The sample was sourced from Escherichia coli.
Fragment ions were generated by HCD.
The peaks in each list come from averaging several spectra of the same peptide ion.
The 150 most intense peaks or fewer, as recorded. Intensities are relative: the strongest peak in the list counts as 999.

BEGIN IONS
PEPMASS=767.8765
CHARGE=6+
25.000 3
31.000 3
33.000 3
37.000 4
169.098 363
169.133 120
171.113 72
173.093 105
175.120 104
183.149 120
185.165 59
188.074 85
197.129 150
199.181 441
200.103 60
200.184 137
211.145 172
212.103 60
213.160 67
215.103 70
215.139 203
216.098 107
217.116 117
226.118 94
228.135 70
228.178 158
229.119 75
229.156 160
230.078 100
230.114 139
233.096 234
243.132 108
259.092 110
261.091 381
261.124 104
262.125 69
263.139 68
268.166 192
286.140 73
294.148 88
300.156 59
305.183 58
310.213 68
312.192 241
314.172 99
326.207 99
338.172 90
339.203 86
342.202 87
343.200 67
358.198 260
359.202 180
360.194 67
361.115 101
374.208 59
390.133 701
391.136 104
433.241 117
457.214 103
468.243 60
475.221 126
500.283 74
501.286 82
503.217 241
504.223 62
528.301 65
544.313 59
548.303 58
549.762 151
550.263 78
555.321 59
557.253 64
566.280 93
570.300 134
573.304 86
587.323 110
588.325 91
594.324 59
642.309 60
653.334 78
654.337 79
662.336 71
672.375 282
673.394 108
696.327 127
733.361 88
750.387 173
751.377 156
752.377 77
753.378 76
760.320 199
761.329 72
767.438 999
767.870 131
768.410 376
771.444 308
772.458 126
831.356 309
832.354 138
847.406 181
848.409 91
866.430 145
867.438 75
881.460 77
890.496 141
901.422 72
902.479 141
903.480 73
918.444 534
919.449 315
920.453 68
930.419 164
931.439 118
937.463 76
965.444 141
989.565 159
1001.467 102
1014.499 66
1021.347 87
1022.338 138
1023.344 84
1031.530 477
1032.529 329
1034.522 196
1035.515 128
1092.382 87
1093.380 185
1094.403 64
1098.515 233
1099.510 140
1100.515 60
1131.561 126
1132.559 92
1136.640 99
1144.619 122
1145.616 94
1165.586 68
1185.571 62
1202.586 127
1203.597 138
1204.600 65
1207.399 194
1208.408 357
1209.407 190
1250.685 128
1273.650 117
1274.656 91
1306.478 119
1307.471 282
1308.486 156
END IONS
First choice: AN(deam)SSTTTAAEPLKM(ox)SYVEGLLSSNQKDVLM(ox)EEIIANYHANTK (tentative); alternatively ANSSTTTAAEPLKM(ox)SYVEGLLSSN(deam)QKDVLM(ox)EEIIANYHANTK (speculative)
Annotation (best match): y3-NH3++ (173.09), y4 (433.24), y12+++ (468.24), y5 (570.30), y6 (733.36), precursor^6 (767.87), y7 (847.41), y7 13C (848.41), y15++ (881.46), y8-NH3 (901.42), y8 (918.44), y8 13C (919.45), y8 13C2 (920.45), y9-NH3 (1014.50), y9 (1031.53), y9 13C (1032.53), y10 (1144.62), y10 13C (1145.62), y21-NH3++ (1202.59), b13 (1273.65), b13 13C (1274.66)